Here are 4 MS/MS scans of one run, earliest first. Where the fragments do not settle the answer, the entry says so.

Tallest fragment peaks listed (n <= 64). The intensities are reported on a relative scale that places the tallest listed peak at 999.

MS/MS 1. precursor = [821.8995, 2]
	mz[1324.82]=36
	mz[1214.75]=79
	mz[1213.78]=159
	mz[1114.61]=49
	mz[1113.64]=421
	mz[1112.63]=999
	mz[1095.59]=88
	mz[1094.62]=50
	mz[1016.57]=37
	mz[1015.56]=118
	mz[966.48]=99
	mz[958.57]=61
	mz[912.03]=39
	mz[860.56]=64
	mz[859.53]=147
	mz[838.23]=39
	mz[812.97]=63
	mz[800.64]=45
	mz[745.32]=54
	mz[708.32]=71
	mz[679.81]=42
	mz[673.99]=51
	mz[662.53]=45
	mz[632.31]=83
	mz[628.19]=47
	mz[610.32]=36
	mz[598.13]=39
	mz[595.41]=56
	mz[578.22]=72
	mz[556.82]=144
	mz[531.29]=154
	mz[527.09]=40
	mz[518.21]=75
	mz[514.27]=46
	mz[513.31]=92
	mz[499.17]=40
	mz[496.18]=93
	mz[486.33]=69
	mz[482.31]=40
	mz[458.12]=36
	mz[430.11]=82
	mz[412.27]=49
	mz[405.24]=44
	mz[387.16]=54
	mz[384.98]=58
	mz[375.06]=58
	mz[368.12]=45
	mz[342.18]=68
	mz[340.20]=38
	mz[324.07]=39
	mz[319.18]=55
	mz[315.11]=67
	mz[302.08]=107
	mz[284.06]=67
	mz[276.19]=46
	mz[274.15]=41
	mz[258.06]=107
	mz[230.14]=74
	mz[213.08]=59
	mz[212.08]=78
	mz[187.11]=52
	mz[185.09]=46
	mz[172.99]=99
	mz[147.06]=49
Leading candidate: DGEQTPGVNLNLQ(deam)EK (0.98)
Annotated peaks:
	mz[1324.82]=36 (y12-NH3)
	mz[1214.75]=79 (y11 13C)
	mz[1213.78]=159 (y11)
	mz[1114.61]=49 (unknown)
	mz[1113.64]=421 (y10 13C)
	mz[1112.63]=999 (y10)
	mz[1095.59]=88 (y10-NH3)
	mz[1094.62]=50 (y10-H2O)
	mz[1016.57]=37 (y9 13C)
	mz[1015.56]=118 (y9)
	mz[966.48]=99 (unknown)
	mz[958.57]=61 (y8)
	mz[912.03]=39 (unknown)
	mz[860.56]=64 (y7 13C)
	mz[859.53]=147 (y7)
	mz[838.23]=39 (unknown)
	mz[812.97]=63 (precursor-H2O(2+))
	mz[800.64]=45 (unknown)
	mz[745.32]=54 (y6)
	mz[708.32]=71 (unknown)
	mz[679.81]=42 (unknown)
	mz[673.99]=51 (unknown)
	mz[662.53]=45 (unknown)
	mz[632.31]=83 (y5)
	mz[628.19]=47 (b6)
	mz[610.32]=36 (b6-H2O)
	mz[598.13]=39 (unknown)
	mz[595.41]=56 (unknown)
	mz[578.22]=72 (unknown)
	mz[556.82]=144 (y10(2+))
	mz[531.29]=154 (b5)
	mz[527.09]=40 (unknown)
	mz[518.21]=75 (y4)
	mz[514.27]=46 (unknown)
	mz[513.31]=92 (b5-H2O)
	mz[499.17]=40 (unknown)
	mz[496.18]=93 (unknown)
	mz[486.33]=69 (unknown)
	mz[482.31]=40 (unknown)
	mz[458.12]=36 (unknown)
	mz[430.11]=82 (b4)
	mz[412.27]=49 (b4-H2O)
	mz[405.24]=44 (y3)
	mz[387.16]=54 (y3-H2O)
	mz[384.98]=58 (unknown)
	mz[375.06]=58 (unknown)
	mz[368.12]=45 (unknown)
	mz[342.18]=68 (unknown)
	mz[340.20]=38 (unknown)
	mz[324.07]=39 (unknown)
	mz[319.18]=55 (unknown)
	mz[315.11]=67 (unknown)
	mz[302.08]=107 (b3)
	mz[284.06]=67 (b3-H2O)
	mz[276.19]=46 (y2)
	mz[274.15]=41 (a3)
	mz[258.06]=107 (y2-H2O)
	mz[230.14]=74 (unknown)
	mz[213.08]=59 (unknown)
	mz[212.08]=78 (unknown)
	mz[187.11]=52 (unknown)
	mz[185.09]=46 (unknown)
	mz[172.99]=99 (b2)
	mz[147.06]=49 (y1)

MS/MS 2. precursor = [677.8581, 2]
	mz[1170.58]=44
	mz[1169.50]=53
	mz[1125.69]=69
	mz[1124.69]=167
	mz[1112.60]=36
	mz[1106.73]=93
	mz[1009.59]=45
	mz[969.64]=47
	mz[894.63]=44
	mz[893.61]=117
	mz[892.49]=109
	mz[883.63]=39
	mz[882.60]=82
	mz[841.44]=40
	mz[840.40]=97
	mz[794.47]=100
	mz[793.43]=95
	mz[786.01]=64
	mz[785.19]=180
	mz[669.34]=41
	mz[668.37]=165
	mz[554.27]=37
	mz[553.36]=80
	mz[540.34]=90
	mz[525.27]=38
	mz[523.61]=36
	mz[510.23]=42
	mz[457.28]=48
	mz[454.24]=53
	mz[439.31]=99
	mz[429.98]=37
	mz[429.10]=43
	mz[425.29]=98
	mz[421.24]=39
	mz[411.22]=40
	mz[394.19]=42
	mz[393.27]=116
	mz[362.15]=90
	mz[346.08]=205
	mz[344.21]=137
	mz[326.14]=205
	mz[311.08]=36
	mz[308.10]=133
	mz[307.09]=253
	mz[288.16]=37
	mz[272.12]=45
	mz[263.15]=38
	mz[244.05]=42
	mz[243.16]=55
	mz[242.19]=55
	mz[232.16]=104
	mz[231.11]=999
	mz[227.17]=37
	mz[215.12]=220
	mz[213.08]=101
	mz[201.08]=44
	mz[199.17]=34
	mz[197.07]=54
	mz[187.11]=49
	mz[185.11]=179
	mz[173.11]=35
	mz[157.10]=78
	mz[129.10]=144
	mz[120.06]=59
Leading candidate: EITIKPEVVDPD (0.85)
Annotated peaks:
	mz[1170.58]=44 (unknown)
	mz[1169.50]=53 (unknown)
	mz[1125.69]=69 (b10 13C)
	mz[1124.69]=167 (b10)
	mz[1112.60]=36 (y10)
	mz[1106.73]=93 (b10-H2O)
	mz[1009.59]=45 (b9)
	mz[969.64]=47 (unknown)
	mz[894.63]=44 (b8-NH3 13C)
	mz[893.61]=117 (b8-NH3)
	mz[892.49]=109 (b8-H2O)
	mz[883.63]=39 (unknown)
	mz[882.60]=82 (a8)
	mz[841.44]=40 (unknown)
	mz[840.40]=97 (unknown)
	mz[794.47]=100 (b7-NH3)
	mz[793.43]=95 (b7-H2O)
	mz[786.01]=64 (unknown)
	mz[785.19]=180 (unknown)
	mz[669.34]=41 (unknown)
	mz[668.37]=165 (unknown)
	mz[554.27]=37 (unknown)
	mz[553.36]=80 (unknown)
	mz[540.34]=90 (unknown)
	mz[525.27]=38 (unknown)
	mz[523.61]=36 (unknown)
	mz[510.23]=42 (unknown)
	mz[457.28]=48 (b4)
	mz[454.24]=53 (unknown)
	mz[439.31]=99 (b4-H2O)
	mz[429.98]=37 (unknown)
	mz[429.10]=43 (unknown)
	mz[425.29]=98 (unknown)
	mz[421.24]=39 (unknown)
	mz[411.22]=40 (unknown)
	mz[394.19]=42 (unknown)
	mz[393.27]=116 (unknown)
	mz[362.15]=90 (unknown)
	mz[346.08]=205 (y3)
	mz[344.21]=137 (b3)
	mz[326.14]=205 (b3-H2O)
	mz[311.08]=36 (unknown)
	mz[308.10]=133 (unknown)
	mz[307.09]=253 (unknown)
	mz[288.16]=37 (unknown)
	mz[272.12]=45 (unknown)
	mz[263.15]=38 (unknown)
	mz[244.05]=42 (unknown)
	mz[243.16]=55 (unknown)
	mz[242.19]=55 (unknown)
	mz[232.16]=104 (unknown)
	mz[231.11]=999 (y2)
	mz[227.17]=37 (unknown)
	mz[215.12]=220 (a2)
	mz[213.08]=101 (y2-H2O)
	mz[201.08]=44 (unknown)
	mz[199.17]=34 (unknown)
	mz[197.07]=54 (unknown)
	mz[187.11]=49 (unknown)
	mz[185.11]=179 (unknown)
	mz[173.11]=35 (unknown)
	mz[157.10]=78 (unknown)
	mz[129.10]=144 (unknown)
	mz[120.06]=59 (unknown)

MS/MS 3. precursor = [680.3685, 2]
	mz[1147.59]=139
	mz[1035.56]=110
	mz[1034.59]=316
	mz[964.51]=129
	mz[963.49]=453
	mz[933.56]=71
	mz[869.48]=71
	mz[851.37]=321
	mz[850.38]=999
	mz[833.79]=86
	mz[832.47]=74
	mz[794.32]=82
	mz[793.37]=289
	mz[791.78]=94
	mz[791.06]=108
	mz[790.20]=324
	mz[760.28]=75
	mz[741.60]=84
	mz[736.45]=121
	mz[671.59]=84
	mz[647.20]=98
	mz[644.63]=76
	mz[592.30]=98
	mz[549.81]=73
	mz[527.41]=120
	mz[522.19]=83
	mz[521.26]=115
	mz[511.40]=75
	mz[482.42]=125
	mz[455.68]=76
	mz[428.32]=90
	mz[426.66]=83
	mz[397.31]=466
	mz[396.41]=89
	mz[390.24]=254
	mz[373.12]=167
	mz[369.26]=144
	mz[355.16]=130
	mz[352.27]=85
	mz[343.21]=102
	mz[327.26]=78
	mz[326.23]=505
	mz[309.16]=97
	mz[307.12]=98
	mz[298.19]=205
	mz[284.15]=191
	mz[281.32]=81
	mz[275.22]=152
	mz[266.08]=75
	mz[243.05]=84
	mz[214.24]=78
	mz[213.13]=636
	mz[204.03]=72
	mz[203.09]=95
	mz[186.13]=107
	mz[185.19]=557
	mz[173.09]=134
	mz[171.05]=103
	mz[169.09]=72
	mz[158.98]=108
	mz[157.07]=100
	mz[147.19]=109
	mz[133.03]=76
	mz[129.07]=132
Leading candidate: VIIAIGGGSAMDAGK (0.99)
Annotated peaks:
	mz[1147.59]=139 (y13)
	mz[1035.56]=110 (y12 13C)
	mz[1034.59]=316 (y12)
	mz[964.51]=129 (y11 13C)
	mz[963.49]=453 (y11)
	mz[933.56]=71 (unknown)
	mz[869.48]=71 (unknown)
	mz[851.37]=321 (y10 13C)
	mz[850.38]=999 (y10)
	mz[833.79]=86 (unknown)
	mz[832.47]=74 (y10-H2O)
	mz[794.32]=82 (y9 13C)
	mz[793.37]=289 (y9)
	mz[791.78]=94 (unknown)
	mz[791.06]=108 (unknown)
	mz[790.20]=324 (unknown)
	mz[760.28]=75 (unknown)
	mz[741.60]=84 (unknown)
	mz[736.45]=121 (y8)
	mz[671.59]=84 (precursor-H2O(2+))
	mz[647.20]=98 (unknown)
	mz[644.63]=76 (unknown)
	mz[592.30]=98 (y6)
	mz[549.81]=73 (unknown)
	mz[527.41]=120 (unknown)
	mz[522.19]=83 (unknown)
	mz[521.26]=115 (y5)
	mz[511.40]=75 (unknown)
	mz[482.42]=125 (a5 or y11(2+))
	mz[455.68]=76 (unknown)
	mz[428.32]=90 (unknown)
	mz[426.66]=83 (unknown)
	mz[397.31]=466 (b4)
	mz[396.41]=89 (unknown)
	mz[390.24]=254 (y4)
	mz[373.12]=167 (y4-NH3)
	mz[369.26]=144 (unknown)
	mz[355.16]=130 (unknown)
	mz[352.27]=85 (unknown)
	mz[343.21]=102 (unknown)
	mz[327.26]=78 (unknown)
	mz[326.23]=505 (b3)
	mz[309.16]=97 (unknown)
	mz[307.12]=98 (unknown)
	mz[298.19]=205 (a3)
	mz[284.15]=191 (unknown)
	mz[281.32]=81 (unknown)
	mz[275.22]=152 (y3)
	mz[266.08]=75 (unknown)
	mz[243.05]=84 (unknown)
	mz[214.24]=78 (unknown)
	mz[213.13]=636 (b2)
	mz[204.03]=72 (unknown)
	mz[203.09]=95 (unknown)
	mz[186.13]=107 (unknown)
	mz[185.19]=557 (a2)
	mz[173.09]=134 (unknown)
	mz[171.05]=103 (unknown)
	mz[169.09]=72 (unknown)
	mz[158.98]=108 (unknown)
	mz[157.07]=100 (unknown)
	mz[147.19]=109 (y1)
	mz[133.03]=76 (unknown)
	mz[129.07]=132 (unknown)

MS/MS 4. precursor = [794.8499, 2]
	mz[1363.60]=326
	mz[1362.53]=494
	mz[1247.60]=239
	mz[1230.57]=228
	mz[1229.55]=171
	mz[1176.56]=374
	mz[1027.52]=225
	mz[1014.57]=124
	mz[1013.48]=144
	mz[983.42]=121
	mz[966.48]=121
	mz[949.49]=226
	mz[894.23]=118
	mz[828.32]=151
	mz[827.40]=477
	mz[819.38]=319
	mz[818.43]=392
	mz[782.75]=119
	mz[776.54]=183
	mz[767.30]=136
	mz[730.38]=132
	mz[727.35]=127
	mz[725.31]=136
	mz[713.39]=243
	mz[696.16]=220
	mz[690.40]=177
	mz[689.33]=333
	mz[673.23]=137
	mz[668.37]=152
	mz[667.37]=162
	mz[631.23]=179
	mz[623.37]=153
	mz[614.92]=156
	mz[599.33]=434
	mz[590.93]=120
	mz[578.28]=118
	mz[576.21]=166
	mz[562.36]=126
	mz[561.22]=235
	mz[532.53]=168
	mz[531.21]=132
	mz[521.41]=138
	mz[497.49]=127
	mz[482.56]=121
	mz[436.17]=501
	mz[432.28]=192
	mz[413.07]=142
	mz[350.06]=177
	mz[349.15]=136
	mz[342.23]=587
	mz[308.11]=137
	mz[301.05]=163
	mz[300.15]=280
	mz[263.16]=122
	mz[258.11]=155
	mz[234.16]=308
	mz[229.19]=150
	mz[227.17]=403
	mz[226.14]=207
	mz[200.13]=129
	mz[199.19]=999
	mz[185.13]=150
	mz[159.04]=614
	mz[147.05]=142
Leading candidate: LLDAM(diox)WNNYSDSK (0.75) or LLDAMW(diox)NNYSDSK (0.15)
Same sequence; the site is what is uncertain.
Annotated peaks for the leading candidate:
	mz[1363.60]=326 (y11 13C)
	mz[1362.53]=494 (y11)
	mz[1247.60]=239 (y10)
	mz[1230.57]=228 (unknown)
	mz[1229.55]=171 (y10-H2O)
	mz[1176.56]=374 (y9)
	mz[1027.52]=225 (unknown)
	mz[1014.57]=124 (unknown)
	mz[1013.48]=144 (y8)
	mz[983.42]=121 (unknown)
	mz[966.48]=121 (unknown)
	mz[949.49]=226 (unknown)
	mz[894.23]=118 (unknown)
	mz[828.32]=151 (y7 13C)
	mz[827.40]=477 (y7)
	mz[819.38]=319 (unknown)
	mz[818.43]=392 (unknown)
	mz[782.75]=119 (unknown)
	mz[776.54]=183 (unknown)
	mz[767.30]=136 (unknown)
	mz[730.38]=132 (unknown)
	mz[727.35]=127 (unknown)
	mz[725.31]=136 (unknown)
	mz[713.39]=243 (y6)
	mz[696.16]=220 (unknown)
	mz[690.40]=177 (unknown)
	mz[689.33]=333 (unknown)
	mz[673.23]=137 (unknown)
	mz[668.37]=152 (unknown)
	mz[667.37]=162 (unknown)
	mz[631.23]=179 (unknown)
	mz[623.37]=153 (unknown)
	mz[614.92]=156 (unknown)
	mz[599.33]=434 (y5)
	mz[590.93]=120 (unknown)
	mz[578.28]=118 (unknown)
	mz[576.21]=166 (b5)
	mz[562.36]=126 (unknown)
	mz[561.22]=235 (unknown)
	mz[532.53]=168 (unknown)
	mz[531.21]=132 (unknown)
	mz[521.41]=138 (unknown)
	mz[497.49]=127 (unknown)
	mz[482.56]=121 (unknown)
	mz[436.17]=501 (y4)
	mz[432.28]=192 (unknown)
	mz[413.07]=142 (unknown)
	mz[350.06]=177 (unknown)
	mz[349.15]=136 (y3)
	mz[342.23]=587 (b3)
	mz[308.11]=137 (unknown)
	mz[301.05]=163 (unknown)
	mz[300.15]=280 (unknown)
	mz[263.16]=122 (unknown)
	mz[258.11]=155 (unknown)
	mz[234.16]=308 (y2)
	mz[229.19]=150 (unknown)
	mz[227.17]=403 (b2)
	mz[226.14]=207 (unknown)
	mz[200.13]=129 (unknown)
	mz[199.19]=999 (a2)
	mz[185.13]=150 (unknown)
	mz[159.04]=614 (Imm-W)
	mz[147.05]=142 (y1)

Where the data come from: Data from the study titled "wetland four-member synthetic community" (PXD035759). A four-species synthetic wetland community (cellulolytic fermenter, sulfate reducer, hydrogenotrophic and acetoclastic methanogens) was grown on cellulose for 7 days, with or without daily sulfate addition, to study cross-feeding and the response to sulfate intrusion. Sample conditions: organism: Ruminiclostridium cellulolyticum + Desulfovibrio vulgaris + Methanospirillum hungatei + Methanosaeta concilii; strain: H10 + Hildenborough + JF-1 + GP6; material: cells (quad-culture cell pellet); medium: modified VM medium with 10 g/L cellulose. Digestion of the proteins employed trypsin. Tandem mass spectra were obtained on LTQ Orbitrap Elite by means of HCD fragmentation. Fragment m/z values are accurate only to about 0.5.